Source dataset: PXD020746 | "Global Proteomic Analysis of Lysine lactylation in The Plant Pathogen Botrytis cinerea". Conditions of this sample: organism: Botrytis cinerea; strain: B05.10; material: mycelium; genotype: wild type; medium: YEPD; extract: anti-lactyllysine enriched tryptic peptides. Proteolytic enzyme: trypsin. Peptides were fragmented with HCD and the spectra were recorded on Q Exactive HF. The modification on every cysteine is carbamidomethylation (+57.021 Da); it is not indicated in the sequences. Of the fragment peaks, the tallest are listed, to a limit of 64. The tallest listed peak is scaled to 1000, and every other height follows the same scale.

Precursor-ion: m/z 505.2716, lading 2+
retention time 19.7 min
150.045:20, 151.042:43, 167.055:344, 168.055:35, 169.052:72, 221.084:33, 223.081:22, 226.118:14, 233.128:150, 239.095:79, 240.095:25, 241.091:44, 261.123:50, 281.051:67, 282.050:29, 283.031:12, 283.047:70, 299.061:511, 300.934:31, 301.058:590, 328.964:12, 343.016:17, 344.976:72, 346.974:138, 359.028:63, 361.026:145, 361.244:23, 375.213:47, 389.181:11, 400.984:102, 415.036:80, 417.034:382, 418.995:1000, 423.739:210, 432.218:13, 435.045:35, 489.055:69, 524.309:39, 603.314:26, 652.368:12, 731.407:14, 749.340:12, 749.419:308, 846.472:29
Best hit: YPPQYK[+86.0368]K
Conf.: 0.85
Alternatives: YPPQYKK[+86.0368] (prob. 0.05)
Localization is not certain.
Modified residues: hydroxyisobutyrylation on K6 | Chemical formula: C49H72N10O13 | Calculated mass: 1008.5280 Da
Fragment matches, assuming the first: a2 233.13 | b2 261.12 | y2 361.24 | y5++ 375.21 | y6++ 423.74 | b6++ 432.22 | y3 524.31 | y4 652.37 | y5 749.42 | y6 846.47